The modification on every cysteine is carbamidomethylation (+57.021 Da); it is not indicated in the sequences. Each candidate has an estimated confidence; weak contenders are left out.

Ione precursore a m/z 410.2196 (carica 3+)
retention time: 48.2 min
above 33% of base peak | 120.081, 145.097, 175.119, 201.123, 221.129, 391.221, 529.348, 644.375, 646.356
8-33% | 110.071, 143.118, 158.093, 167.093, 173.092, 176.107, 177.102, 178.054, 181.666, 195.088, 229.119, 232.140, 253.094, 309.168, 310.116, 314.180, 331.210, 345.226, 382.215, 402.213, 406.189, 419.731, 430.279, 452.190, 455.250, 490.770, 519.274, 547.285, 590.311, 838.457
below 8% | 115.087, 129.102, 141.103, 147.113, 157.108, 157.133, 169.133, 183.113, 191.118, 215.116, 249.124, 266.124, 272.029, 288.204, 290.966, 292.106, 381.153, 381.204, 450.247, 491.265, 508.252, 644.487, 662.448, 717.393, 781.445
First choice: TFAAGHDVVVGR [confident]
Elemental formula: C54H85N17O16
Monoisotopic mass: 1227.6360 Da
Share of listed intensity explained: 59%
Backbone bonds with an ion: 10 of 11
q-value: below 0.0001
Protein match: ABC transporter ATP-binding/permease protein Rv1747 (Rv1747, O65934)
Protein positions: 22-33
Species: Mycobacterium tuberculosis
Observed mass: 1227.637 Da
Residues the ladder does not order: T1-F2
Assignments:
m/z 110.07: immonium H
m/z 120.08: immonium F
m/z 157.11: y1-H2O
m/z 158.09: y1-NH3
m/z 167.09: internal GH-CO
m/z 175.12: y1
m/z 195.09: internal GH
m/z 215.12: y2-NH3
m/z 221.13: a2
m/z 232.14: y2
m/z 249.12: b2
m/z 253.09: internal HD
m/z 266.12: internal AGH
m/z 310.12: internal GHD
m/z 314.18: y3-NH3
m/z 331.21: y3
m/z 381.15: internal AGHD
m/z 382.22: y7-H2O++
m/z 391.22: y7++
m/z 419.73: y8++
m/z 430.28: y4
m/z 455.25: y9++
m/z 490.77: y10++
m/z 529.35: y5
m/z 644.38: y6
m/z 838.46: y8

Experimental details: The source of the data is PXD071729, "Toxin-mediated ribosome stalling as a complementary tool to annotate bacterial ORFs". The origin of the sample is Mycobacterium tuberculosis H37Rv. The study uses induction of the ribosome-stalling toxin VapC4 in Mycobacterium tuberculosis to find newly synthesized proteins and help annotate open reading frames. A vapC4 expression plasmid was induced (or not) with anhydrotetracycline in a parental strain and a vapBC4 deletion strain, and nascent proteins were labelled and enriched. The digestion used trypsin. Acquisition instrument: Orbitrap Eclipse.